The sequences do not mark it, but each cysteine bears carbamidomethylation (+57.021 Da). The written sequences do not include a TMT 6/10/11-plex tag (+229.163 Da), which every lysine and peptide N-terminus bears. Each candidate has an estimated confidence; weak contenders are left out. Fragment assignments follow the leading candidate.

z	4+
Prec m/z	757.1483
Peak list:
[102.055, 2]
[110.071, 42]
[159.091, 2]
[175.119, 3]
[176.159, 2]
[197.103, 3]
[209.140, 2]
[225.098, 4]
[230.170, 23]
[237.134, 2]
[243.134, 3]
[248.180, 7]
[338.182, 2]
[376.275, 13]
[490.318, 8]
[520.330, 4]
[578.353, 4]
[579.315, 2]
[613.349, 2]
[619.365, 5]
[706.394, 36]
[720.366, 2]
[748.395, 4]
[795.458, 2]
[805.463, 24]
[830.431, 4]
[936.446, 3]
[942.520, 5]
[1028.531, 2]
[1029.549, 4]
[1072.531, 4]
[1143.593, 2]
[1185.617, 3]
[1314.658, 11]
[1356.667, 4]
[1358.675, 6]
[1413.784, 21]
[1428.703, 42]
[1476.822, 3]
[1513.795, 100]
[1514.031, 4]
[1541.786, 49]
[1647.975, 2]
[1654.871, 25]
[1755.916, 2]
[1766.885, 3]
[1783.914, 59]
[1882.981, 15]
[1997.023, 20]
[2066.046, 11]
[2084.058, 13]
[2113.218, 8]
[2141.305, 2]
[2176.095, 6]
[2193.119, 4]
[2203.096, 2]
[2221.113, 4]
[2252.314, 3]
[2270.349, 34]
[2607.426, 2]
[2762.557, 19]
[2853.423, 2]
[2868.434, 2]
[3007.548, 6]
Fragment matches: y1 = 376.275; y2 = 490.318; y3 = 619.365; y4 = 706.394; y5 = 805.463; y6 = 942.520; y7 = 1029.549; y8 = 1143.593; b5 = 830.431; b7 = 1072.531; b8 = 1185.617; b9 = 1314.658; b10 = 1428.703; b11 = 1541.786; b12 = 1654.871; b13 = 1783.914; b14 = 1882.981; b15 = 1997.023; b16 = 2084.058; b17 = 2221.113; b13-NH3 = 1766.885; b16-H2O = 2066.046; b17-H2O = 2203.096; a11 = 1513.795; a13 = 1755.916; a17 = 2193.119; internal-SH-CO = 197.103; internal-HV-CO = 209.140; internal-SH = 225.098; internal-HV = 237.134; internal-LE = 243.134; Imm-E = 102.055; Imm-H = 110.071; cleaved tag = 230.170
Candidate: NTNRDQNLENLIEVNSHVSENK, 99%
Modified residues: only the fixed ones | Chemical formula: C120[13C]8H211N37[15N]2O45 | Precursor mass error: +0.4 ppm | Share of listed intensity explained: 77% | Backbone bonds with an ion: 16 of 21 | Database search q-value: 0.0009 | Protein match: Sciellin (SCEL, O95171) | Position in protein: 540-561 | Protein's organism: Homo sapiens

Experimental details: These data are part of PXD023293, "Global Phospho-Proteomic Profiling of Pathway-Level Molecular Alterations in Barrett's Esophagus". The sample comes from Homo sapiens. The sample: material: esophageal biopsy; multiplexed: Barrett's esophagus, paired adjacent normal and non-Barrett's control biopsies. The digest was prepared with trypsin. Mass spectrometer used: Q Exactive HF-X. The peak lists were processed by MaxQuant, which moves fragments of known charge to their 1+ m/z.